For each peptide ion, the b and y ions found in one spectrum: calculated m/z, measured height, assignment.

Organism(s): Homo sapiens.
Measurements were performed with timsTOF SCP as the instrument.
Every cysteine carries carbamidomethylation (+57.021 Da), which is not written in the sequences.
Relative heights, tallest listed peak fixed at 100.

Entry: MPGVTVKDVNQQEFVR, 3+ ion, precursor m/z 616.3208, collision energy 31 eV
```text
{229.101, 34} b2
{286.122, 42} b3
{357.204, 25} b7(2+)
{385.190, 30} b4
{403.711, 58} y6(2+)
{421.256, 34} y3
{460.733, 43} y7(2+)
{486.238, 21} b5
{510.267, 43} y8(2+)
{550.298, 71} y4
{585.303, 37} b11(2+)
{585.307, 28} b6
{631.828, 67} y10(2+)
{678.357, 41} y5
{681.362, 25} y11(2+)
{713.401, 27} b7
{731.886, 34} y12(2+)
{781.420, 19} y13(2+)
{806.416, 35} y6
{809.931, 100} y14(2+)
{858.457, 48} y15(2+)
{920.458, 25} y7
{927.497, 15} b9
{1134.554, 17} y9
{1262.649, 14} y10
```

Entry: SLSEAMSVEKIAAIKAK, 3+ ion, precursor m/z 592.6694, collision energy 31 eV
```text
{218.150, 23} y2
{265.687, 32} y5(2+)
{288.155, 22} b3
{346.245, 26} y3
{459.329, 28} y4
{486.316, 26} y9(2+)
{488.235, 25} b5
{530.366, 27} y5
{535.850, 28} y10(2+)
{579.366, 55} y11(2+)
{601.403, 20} y6
{619.276, 16} b6
{623.821, 36} b12(2+)
{644.886, 49} y12(2+)
{680.405, 41} y13(2+)
{706.308, 21} b7
{714.487, 40} y7
{715.882, 36} b14(2+)
{744.926, 100} y14(2+)
{779.929, 26} b15(2+)
{788.442, 84} y15(2+)
{805.376, 10} b8
{842.582, 12} y8
{844.984, 19} y16(2+)
{971.625, 16} y9
{1070.693, 4} y10
{1157.725, 4} y11
```

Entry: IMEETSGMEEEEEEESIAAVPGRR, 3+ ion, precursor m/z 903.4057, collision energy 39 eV
```text
{245.132, 80} b2
{374.174, 64} b3
{485.294, 80} y4
{503.217, 48} b4
{528.301, 100} y10(2+)
{584.363, 52} y5
{604.265, 54} b5
{691.297, 38} b6
{748.318, 32} b7
{850.908, 46} y15(2+)
{879.359, 33} b8
{915.429, 46} y16(2+)
{1009.460, 70} y18(2+)
{1052.976, 40} y19(2+)
{1103.500, 43} y20(2+)
{1232.543, 72} y22(2+)
```

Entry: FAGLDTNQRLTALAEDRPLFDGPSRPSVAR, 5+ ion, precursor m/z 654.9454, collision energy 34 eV
```text
{246.156, 46} y2
{276.134, 76} b3
{343.209, 55} y6(2+)
{345.224, 49} y3
{432.257, 11} y4
{435.251, 72} y8(2+)
{463.762, 100} y9(2+)
{529.309, 98} y5
{594.810, 95} y11(2+)
{605.293, 74} b6
{651.352, 84} y12(2+)
{685.410, 61} y6
{699.878, 64} y13(2+)
{701.378, 48} b13(2+)
{801.418, 78} b15(2+)
{1003.496, 38} b9
{1041.544, 61} y10
```

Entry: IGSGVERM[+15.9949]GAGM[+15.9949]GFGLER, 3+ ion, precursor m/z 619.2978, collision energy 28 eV
```text
{258.145, 36} b3
{315.166, 53} b4
{413.200, 100} y7(2+)
{414.235, 61} b5
{417.246, 55} y3
{441.711, 79} y8(2+)
{452.221, 47} b9(2+)
{474.267, 8} y4
{487.740, 75} b10(2+)
{589.768, 36} b12(2+)
{621.336, 42} y5
{657.308, 35} y12(2+)
{678.357, 18} y6
{721.829, 58} y13(2+)
{771.364, 53} y14(2+)
{799.874, 78} y15(2+)
{841.387, 46} b17(2+)
{843.390, 58} y16(2+)
{871.901, 77} y17(2+)
{882.414, 43} y8
{953.451, 9} y9
```

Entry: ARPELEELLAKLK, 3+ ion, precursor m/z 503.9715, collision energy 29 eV
```text
{228.146, 24} b2
{260.197, 53} y2
{284.166, 32} b5(2+)
{343.252, 19} y6(2+)
{348.687, 28} b6(2+)
{388.292, 33} y3
{407.773, 22} y7(2+)
{413.209, 19} b7(2+)
{454.241, 100} b4
{459.329, 84} y4
{469.751, 22} b8(2+)
{472.295, 30} y8(2+)
{561.811, 30} b10(2+)
{567.325, 33} b5
{572.413, 65} y5
{641.884, 24} y11(2+)
{685.497, 22} y6
{696.367, 78} b6
{814.540, 28} y7
{825.410, 4} b7
{938.494, 17} b8
{943.582, 14} y8
{1051.578, 23} b9
```

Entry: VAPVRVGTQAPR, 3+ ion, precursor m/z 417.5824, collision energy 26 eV
```text
{272.172, 27} y2
{343.209, 32} y3
{442.757, 37} y8(2+)
{471.267, 29} y4
{492.291, 100} y9(2+)
{540.817, 88} y10(2+)
{576.336, 22} y11(2+)
{629.337, 25} y6
{728.405, 15} y7
```

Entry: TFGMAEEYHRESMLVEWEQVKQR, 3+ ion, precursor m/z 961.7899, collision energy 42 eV
```text
{249.123, 27} b2
{303.178, 46} y2
{306.145, 100} b3
{394.225, 79} y6(2+)
{431.272, 69} y3
{437.185, 41} b4
{487.264, 95} y7(2+)
{530.341, 58} y4
{657.862, 50} y10(2+)
{658.399, 74} y5
{676.290, 79} b11(2+)
{719.806, 71} b12(2+)
{766.308, 23} b7
{785.327, 46} b13(2+)
{787.442, 39} y6
{841.869, 58} b14(2+)
{891.403, 71} b15(2+)
{955.924, 81} b16(2+)
{973.521, 11} y7
{977.999, 83} y15(2+)
{1102.564, 54} y8
{1201.632, 9} y9
```

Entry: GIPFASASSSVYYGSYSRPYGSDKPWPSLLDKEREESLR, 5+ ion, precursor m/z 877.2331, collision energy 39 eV
```text
{375.235, 82} y3
{415.234, 55} b4
{486.271, 62} b5
{523.783, 77} y8(2+)
{573.303, 51} b6
{633.320, 74} y5
{644.340, 49} b7
{731.372, 24} b8
{737.897, 82} y12(2+)
{786.423, 100} y13(2+)
{789.421, 39} y6
{879.463, 42} y14(2+)
{927.989, 38} y15(2+)
{992.037, 59} y16(2+)
{1004.505, 40} b11
```

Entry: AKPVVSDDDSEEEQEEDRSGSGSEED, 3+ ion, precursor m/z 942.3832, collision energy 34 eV
```text
{263.087, 10} y2
{392.130, 61} y3
{479.162, 33} y4
{495.329, 41} b5
{536.183, 46} y5
{582.361, 30} b6
{623.216, 42} y6
{636.783, 100} b12(2+)
{648.745, 61} y12(2+)
{680.237, 41} y7
{697.388, 47} b7
{712.774, 55} y13(2+)
{765.334, 83} b14(2+)
{767.269, 50} y8
{777.295, 91} y14(2+)
{829.855, 52} b15(2+)
{894.376, 26} b16(2+)
{923.370, 47} y9
{927.442, 19} b9
{1029.940, 41} b18(2+)
{1038.397, 55} y10
{1073.456, 40} b19(2+)
{1101.967, 66} b20(2+)
{1143.516, 40} b11
{1145.483, 38} b21(2+)
{1167.440, 35} y11
{1217.510, 33} b23(2+)
```

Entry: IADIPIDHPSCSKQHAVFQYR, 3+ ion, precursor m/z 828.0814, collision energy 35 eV
```text
{300.155, 100} b3
{338.182, 23} y2
{413.239, 78} b4
{460.741, 46} y7(2+)
{510.292, 18} b5
{613.309, 17} y4
{712.349, 34} y11(2+)
{712.378, 34} y5
{738.403, 27} b7
{783.415, 25} y6
{804.391, 53} y13(2+)
{850.415, 33} b15(2+)
{872.920, 38} y14(2+)
{875.462, 18} b8
{920.474, 18} y7
{930.434, 23} y15(2+)
{972.515, 18} b9
{1035.502, 53} y17(2+)
```

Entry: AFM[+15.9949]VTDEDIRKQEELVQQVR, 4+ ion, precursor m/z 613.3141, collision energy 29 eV
```text
{366.148, 46} b3
{402.246, 35} y3
{465.217, 42} b4
{530.305, 100} y4
{566.264, 35} b5
{629.373, 61} y5
{725.853, 53} b12(2+)
{742.457, 40} y6
{763.444, 50} y12(2+)
{854.896, 18} b14(2+)
{871.500, 22} y7
{942.992, 29} y15(2+)
{993.516, 37} y16(2+)
{1000.542, 31} y8
```

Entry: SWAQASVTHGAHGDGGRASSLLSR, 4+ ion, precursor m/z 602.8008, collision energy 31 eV
```text
{274.119, 88} b2
{345.156, 69} b3
{473.775, 100} y9(2+)
{502.286, 78} y10(2+)
{544.251, 59} b5
{656.839, 66} y13(2+)
{720.869, 64} y15(2+)
{733.420, 41} y7
{789.398, 44} y16(2+)
{839.922, 58} y17(2+)
{932.972, 25} y19(2+)
```